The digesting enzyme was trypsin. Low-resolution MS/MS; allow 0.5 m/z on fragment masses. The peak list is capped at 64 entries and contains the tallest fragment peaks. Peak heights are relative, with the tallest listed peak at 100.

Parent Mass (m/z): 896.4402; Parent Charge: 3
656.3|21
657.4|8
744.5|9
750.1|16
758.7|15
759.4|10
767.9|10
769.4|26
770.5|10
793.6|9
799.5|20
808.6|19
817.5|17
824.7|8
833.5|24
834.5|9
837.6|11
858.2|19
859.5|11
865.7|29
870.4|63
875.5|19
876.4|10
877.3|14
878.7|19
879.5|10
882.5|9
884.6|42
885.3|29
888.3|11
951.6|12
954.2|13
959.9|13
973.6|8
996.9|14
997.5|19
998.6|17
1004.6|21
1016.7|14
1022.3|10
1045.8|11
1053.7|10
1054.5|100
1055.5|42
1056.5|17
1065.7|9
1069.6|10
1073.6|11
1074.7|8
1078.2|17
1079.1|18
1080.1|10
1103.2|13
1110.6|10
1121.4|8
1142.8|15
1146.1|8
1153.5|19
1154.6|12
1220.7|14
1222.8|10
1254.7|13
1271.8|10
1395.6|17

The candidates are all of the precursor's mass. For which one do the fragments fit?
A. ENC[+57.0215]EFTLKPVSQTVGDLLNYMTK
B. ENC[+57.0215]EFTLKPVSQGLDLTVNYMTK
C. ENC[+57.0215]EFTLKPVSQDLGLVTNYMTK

A = ENC[+57.0215]EFTLKPVSQTVGDLLNYMTK.

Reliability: confident
Peaks accounted for: 656.3 -> y(5); 769.4 -> y(6); 882.5 -> y(7); 997.5 -> y(8); 1054.5 -> y(9); 1153.5 -> y(10); 1254.7 -> y(11); 833.5 -> y(15)++; 954.2 -> y(17)++; 1004.6 -> y(18)++; 1078.2 -> y(19)++; 1142.8 -> y(20)++; 1222.8 -> y(21)++; 1022.3 -> b(8); 767.9 -> b(13)++; 817.5 -> b(14)++; 959.9 -> b(17)++; 1016.7 -> b(18)++; 1073.6 -> b(19)++; 1220.7 -> b(21)++; 877.3 -> b(7)-NH3; 657.4 -> y(5) isotope; 770.5 -> y(6) isotope; 1055.5 -> y(9) isotope; 1154.6 -> y(10) isotope